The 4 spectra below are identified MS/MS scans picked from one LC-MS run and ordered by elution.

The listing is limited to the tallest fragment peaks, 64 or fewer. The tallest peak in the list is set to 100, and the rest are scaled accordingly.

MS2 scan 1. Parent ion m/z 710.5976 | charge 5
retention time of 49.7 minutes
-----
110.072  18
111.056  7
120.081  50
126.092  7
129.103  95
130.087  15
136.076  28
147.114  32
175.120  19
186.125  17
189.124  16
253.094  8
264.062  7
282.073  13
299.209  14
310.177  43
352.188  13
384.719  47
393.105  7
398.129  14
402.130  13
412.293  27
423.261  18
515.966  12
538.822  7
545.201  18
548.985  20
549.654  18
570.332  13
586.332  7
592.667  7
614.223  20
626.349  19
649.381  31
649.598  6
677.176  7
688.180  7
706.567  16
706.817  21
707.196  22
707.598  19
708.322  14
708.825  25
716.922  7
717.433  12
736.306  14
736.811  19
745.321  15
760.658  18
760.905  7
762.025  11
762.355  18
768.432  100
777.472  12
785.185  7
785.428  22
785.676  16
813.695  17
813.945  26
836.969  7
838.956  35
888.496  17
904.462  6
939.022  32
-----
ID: LGKIVSKIDGDKDGFVTVDELKDWIKFAQKR
Match confidence: 0.90
Other possibilities: n/a
Calculated mass: 3547.9403 Da | Matched intensity: 24% | Backbone bonds with an ion: 10 of 30
Ion assignments: imm F (120.08), y1 (175.12), b3 (299.21), b4 (412.29), y8(2+) (538.82), y14(3+) (592.67), y15(3+) (626.35), y5 (649.38), precursor-NH3(5+) (707.20), y11(2+) (716.92), y6 (777.47), b16(2+) (836.97), y13(2+) (838.96), y14(2+) (888.50), y15(2+) (939.02)

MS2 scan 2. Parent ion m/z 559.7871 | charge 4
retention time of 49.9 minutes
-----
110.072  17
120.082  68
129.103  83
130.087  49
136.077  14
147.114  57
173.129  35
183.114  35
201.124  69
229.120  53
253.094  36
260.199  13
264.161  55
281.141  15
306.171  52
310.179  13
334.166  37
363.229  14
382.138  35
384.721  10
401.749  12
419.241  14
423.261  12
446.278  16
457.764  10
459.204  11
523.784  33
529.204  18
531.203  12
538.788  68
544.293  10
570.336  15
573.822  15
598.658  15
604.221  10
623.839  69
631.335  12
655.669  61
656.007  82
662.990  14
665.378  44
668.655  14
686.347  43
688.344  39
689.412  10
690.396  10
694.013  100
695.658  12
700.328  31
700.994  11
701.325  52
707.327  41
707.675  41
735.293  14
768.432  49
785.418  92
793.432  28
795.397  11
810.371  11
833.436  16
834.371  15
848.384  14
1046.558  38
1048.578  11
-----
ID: (carb)-IDGDKDGFVTVDELKDWIK
Match confidence: 0.98
Other possibilities: n/a
Calculated mass: 2235.1059 Da | Matched intensity: 35% | Backbone bonds with an ion: 9 of 18
Ion assignments: imm F (120.08), a1 (129.10), y1-NH3 (130.09), y1 (147.11), y2 (260.20), y6(2+) (401.75), y3 (446.28), y7-NH3(2+) (457.76), y8(2+) (523.78), y10(2+) (623.84), y17(3+) (655.67), y17(3+) iso1 (656.01), y5 (689.41), y18(3+) (694.01), y8 (1046.56)

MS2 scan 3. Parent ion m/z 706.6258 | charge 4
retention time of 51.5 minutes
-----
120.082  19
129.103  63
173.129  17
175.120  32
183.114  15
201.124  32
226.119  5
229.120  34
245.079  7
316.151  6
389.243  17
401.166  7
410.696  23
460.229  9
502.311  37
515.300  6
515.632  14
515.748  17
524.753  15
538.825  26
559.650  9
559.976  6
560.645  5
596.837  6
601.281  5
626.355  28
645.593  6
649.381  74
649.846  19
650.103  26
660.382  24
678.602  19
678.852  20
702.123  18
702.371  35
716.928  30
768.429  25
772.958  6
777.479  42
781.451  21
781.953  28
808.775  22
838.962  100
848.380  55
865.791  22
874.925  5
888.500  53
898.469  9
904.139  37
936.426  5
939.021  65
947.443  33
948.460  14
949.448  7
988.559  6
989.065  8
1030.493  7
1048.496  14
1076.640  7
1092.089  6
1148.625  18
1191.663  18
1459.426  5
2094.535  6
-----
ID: IDGDKDGFVTVDELKDWIKFAQKR
Match confidence: 0.99
Other possibilities: n/a
Calculated mass: 2822.4603 Da | Matched intensity: 72% | Backbone bonds with an ion: 16 of 23
Ion assignments: imm F (120.08), y1 (175.12), a2 (201.12), b2 (229.12), internal DE (245.08), internal TVD (316.15), y6(2+) (389.24), b4 (401.17), y4 (502.31), b10-H2O(2+) (515.75), b10(2+) (524.75), y8(2+) (538.83), y13(3+) (559.65), y15(3+) (626.36), y5 (649.38), y10(2+) (660.38), precursor-H2O(4+) (702.12), precursor-NH3(4+) (702.37), y11(2+) (716.93), y6 (777.48), y12(2+) (781.45), y12(2+) iso1 (781.95), y13(2+) (838.96), b8 (848.38), y22(3+) (865.79), y14(2+) (888.50), y23(3+) (904.14), y15(2+) (939.02), b9 (947.44), y16(2+) (988.56), y16(2+) iso1 (989.07), b10-H2O (1030.49), b10 (1048.50), y8 (1076.64), y9 (1191.66)

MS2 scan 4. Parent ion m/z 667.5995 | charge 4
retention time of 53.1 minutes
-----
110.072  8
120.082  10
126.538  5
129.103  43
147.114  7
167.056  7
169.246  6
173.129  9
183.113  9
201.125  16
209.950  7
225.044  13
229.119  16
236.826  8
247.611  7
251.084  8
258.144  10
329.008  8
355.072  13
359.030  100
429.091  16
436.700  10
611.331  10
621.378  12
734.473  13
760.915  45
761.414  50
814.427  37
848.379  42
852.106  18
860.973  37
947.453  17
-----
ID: IDGDKDGFVTVDELKDWIKFAQK
Match confidence: 0.90
Other possibilities: n/a
Calculated mass: 2666.3592 Da | Matched intensity: 52% | Backbone bonds with an ion: 7 of 22
Ion assignments: imm F (120.08), y1-H2O (129.10), y1 (147.11), a2 (201.13), b2 (229.12), a3 (258.14), y5 (621.38), y12(2+) (760.92), y12(2+) iso1 (761.41), b8 (848.38), y22(3+) (852.11), y14(2+) (860.97), b9 (947.45)

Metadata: Sample: Homo sapiens. The protease used was trypsin. Fragmentation technique: HCD.